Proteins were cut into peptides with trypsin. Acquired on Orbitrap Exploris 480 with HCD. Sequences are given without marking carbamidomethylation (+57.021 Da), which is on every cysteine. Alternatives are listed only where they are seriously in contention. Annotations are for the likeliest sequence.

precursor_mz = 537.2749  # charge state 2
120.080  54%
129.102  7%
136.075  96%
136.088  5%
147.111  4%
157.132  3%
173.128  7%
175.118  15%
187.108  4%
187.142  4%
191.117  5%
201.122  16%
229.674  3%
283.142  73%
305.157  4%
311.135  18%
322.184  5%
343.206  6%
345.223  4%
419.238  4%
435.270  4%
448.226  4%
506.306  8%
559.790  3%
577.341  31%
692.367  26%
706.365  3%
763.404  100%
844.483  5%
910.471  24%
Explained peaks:
| m/z | ion |
|---|---|
| 120.08 | imm(F) |
| 136.08 | imm(Y) |
| 175.12 | y1 |
| 283.14 | a2 |
| 305.16 | y2-NH3 |
| 311.14 | b2 |
| 322.18 | y2 |
| 435.27 | y3 |
| 506.31 | y4 |
| 577.34 | y5 |
| 692.37 | y6 |
| 763.40 | y7 |
| 910.47 | y8 |
Best candidate: YFADAALFR (confidence 99%)
Elemental formula: C52H72N12O13 | Theoretical neutral mass: 1072.5342 Da | Share of listed intensity explained: 84% | Bonds covered: 8 of 8 | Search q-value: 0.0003 | Order taken from the database: none